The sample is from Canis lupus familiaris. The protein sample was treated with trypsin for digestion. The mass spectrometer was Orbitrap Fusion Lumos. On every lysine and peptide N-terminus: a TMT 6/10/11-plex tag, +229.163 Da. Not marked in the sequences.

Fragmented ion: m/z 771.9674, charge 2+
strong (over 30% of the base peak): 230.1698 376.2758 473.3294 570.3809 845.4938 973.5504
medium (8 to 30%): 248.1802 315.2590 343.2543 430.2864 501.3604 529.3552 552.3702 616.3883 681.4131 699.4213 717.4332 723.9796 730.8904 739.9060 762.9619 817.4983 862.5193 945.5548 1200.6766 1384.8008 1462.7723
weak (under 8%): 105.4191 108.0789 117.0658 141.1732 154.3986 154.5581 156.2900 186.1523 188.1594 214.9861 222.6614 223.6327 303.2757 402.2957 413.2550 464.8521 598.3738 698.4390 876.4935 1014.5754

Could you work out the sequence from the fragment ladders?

The 2+ precursor at m/z 771.9674 corresponds to a neutral mass of 1541.920 Da.

Here is the y series, read from the C-terminus and starting from water plus a proton (19.018):
y1 376.2758: +357.2580 = K(+229.16)
y2 473.3294: +97.0536 = P
y3 570.3809: +97.0515 = P
y4 698.4390: +128.0581 = Q
y? 1014.5754: +316.1364 = a gap that this step does not resolve
y? 1200.6766: +186.1012 = a gap, perhaps S + V
The whole peptide (MH+) lies 342.25 above the last y ion, matching L/I with the terminal +229.16

Here is the b series, read from the N-terminus and starting from a proton (1.007):
b1 343.2543: +342.2470 = L/I with the terminal +229.16
b2 430.2864: +87.0321 = S
b3 529.3552: +99.0688 = V
b4 616.3883: +87.0331 = S
b5 717.4332: +101.0449 = T
b6 845.4938: +128.0606 = Q
b7 973.5504: +128.0566 = Q
From the final b ion to the whole peptide (MH+ minus water): 551.37 = a gap that this step does not resolve

Calculated mass 1541.918 Da; matched peptide ISVSTQQPPK. The steps do not tell L from I, so the letters chosen there are not shown by the ladders.

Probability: 0.99
What each peak is: 376.2758 [y1], 473.3294 [y2], 570.3809 [y3], 698.4390 [y4], 1014.5754 [y7], 1200.6766 [y9], 343.2543 [b1], 430.2864 [b2], 529.3552 [b3], 616.3883 [b4], 717.4332 [b5], 845.4938 [b6], 973.5504 [b7], 552.3702 [y3-H2O], 681.4131 [y4-NH3], 598.3738 [b4-H2O], 699.4213 [b5-H2O], 315.2590 [a1], 402.2957 [a2], 501.3604 [a3], 817.4983 [a6], 945.5548 [a7], 762.9619 [precursor-H2O 2+], 230.1698 [whole tag]